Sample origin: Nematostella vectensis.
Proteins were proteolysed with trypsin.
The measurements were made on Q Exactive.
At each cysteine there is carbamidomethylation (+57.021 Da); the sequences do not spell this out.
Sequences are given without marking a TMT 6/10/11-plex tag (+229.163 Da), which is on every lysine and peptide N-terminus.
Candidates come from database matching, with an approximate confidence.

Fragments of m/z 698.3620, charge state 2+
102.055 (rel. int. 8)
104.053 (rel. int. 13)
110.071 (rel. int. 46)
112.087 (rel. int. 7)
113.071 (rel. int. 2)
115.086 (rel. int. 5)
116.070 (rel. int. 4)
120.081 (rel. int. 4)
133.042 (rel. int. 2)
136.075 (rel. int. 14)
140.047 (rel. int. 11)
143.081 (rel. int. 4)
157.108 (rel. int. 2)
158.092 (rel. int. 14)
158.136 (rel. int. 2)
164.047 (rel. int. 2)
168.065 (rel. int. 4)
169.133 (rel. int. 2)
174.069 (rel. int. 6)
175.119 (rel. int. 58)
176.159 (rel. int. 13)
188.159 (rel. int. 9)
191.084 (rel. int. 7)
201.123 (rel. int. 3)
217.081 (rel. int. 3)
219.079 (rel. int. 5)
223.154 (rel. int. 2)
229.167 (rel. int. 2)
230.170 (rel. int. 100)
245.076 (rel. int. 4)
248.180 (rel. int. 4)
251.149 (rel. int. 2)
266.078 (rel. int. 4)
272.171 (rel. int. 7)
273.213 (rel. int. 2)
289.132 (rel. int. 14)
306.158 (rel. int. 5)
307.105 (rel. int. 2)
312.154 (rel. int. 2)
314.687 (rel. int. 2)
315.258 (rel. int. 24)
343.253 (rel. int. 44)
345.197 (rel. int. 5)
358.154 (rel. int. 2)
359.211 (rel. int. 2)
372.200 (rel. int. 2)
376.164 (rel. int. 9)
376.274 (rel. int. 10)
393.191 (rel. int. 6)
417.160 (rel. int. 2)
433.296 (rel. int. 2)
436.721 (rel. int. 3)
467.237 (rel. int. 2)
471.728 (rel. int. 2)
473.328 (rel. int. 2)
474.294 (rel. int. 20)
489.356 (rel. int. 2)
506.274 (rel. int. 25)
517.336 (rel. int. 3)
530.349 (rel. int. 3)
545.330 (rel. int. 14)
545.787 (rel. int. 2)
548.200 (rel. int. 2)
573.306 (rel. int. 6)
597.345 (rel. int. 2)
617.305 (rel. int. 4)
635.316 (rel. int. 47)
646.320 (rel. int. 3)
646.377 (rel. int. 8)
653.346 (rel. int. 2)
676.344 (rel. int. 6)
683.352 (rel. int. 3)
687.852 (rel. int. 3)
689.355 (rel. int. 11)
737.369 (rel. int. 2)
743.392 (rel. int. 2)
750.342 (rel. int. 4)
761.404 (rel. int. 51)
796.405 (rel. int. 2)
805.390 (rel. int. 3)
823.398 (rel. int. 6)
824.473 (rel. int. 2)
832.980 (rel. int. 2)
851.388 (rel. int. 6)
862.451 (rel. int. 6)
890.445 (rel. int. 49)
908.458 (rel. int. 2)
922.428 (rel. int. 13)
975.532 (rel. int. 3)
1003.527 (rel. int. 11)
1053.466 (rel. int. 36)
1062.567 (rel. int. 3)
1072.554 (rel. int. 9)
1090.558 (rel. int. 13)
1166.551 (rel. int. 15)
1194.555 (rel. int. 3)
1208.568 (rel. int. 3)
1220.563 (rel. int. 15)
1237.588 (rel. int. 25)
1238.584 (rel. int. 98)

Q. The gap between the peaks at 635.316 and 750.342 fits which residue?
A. The distance between the peaks is 115.026, which fits the residue mass of aspartate (D), 115.027.

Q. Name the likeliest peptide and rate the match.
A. LMATDELSMR [99%]

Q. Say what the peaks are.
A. y(1) 175.119 | y(2) 306.158 | y(3) 393.191 | y(4) 506.274 | y(5) 635.316 | y(6) 750.342 | y(7) 851.388 | y(8) 922.428 | y(9) 1053.466 | b(1) 343.253 | b(2) 474.294 | b(3) 545.330 | b(4) 646.377 | b(5) 761.404 | b(6) 890.445 | b(7) 1003.527 | b(8) 1090.558 | y(1)-H2O 157.108 | y(1)-NH3 158.092 | y(2)-NH3 289.132 | y(3)-NH3 376.164 | y(5)-H2O 617.305 | b(5)-H2O 743.392 | b(8)-H2O 1072.554 | a(1) 315.258 | a(3) 517.336 | a(6) 862.451 | a(7) 975.532 | a(8) 1062.567 | precursor-H2O(2+) 689.355 | internal SM-CO 191.084 | internal LS 201.123 | internal TD 217.081 | internal SM 219.079 | internal DE 245.076 | internal ATDE 417.160 | immonium E 102.055 | immonium M 104.053 | immonium R-NH3 112.087 | intact tag 230.170

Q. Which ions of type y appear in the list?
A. y1, y2, y3, y4, y5, y6, y7, y8 and y9.

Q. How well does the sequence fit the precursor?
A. The calculated m/z equals 698.3623; accordingly, the error equals -0.4 ppm.

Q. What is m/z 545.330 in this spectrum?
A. m/z 545.330 is identified as b(3), representing the first 3 residues (LMA), charge 1+.

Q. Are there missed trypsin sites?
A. None were missed.